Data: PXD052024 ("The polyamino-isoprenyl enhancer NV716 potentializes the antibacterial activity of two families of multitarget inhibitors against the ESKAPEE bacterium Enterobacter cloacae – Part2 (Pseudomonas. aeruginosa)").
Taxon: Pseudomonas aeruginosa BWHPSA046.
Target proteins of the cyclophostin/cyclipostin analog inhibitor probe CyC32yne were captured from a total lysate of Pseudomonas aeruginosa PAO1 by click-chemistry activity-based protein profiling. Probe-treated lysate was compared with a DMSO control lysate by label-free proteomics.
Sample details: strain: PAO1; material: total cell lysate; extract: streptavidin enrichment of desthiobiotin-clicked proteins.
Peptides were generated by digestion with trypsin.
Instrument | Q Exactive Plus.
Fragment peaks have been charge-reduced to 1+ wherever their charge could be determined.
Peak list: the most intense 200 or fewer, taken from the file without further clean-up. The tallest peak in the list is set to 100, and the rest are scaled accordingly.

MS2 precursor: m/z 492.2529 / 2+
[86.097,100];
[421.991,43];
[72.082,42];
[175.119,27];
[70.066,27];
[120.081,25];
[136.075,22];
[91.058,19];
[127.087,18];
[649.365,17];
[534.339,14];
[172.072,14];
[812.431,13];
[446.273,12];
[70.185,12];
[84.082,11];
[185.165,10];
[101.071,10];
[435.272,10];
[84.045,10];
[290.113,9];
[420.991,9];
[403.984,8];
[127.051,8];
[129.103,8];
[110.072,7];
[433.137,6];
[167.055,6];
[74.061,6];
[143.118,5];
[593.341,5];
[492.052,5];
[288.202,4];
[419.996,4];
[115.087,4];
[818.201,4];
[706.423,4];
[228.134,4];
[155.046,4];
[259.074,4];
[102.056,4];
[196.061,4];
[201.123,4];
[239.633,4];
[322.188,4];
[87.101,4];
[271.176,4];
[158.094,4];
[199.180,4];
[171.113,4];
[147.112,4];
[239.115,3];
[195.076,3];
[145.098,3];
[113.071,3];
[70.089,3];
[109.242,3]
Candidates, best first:
1. GNYDVIFR: 0.99
PTMs: none; Monoisotopic mass: 982.4872 Da; Precursor mass error: +4.1 ppm
Explained peaks:
- immonium L/I, 86.097
- immonium V, 72.082
- y1, 175.119
- immonium F, 120.081
- immonium Y, 136.075
- y5, 649.365
- y4, 534.339
- b2, 172.072
- y6, 812.431
- y3, 435.272
- b4-NH3, 433.137
- b2-NH3, 155.046
- y2, 322.188
- immonium L/I+i, 87.101
- y1-NH3, 158.094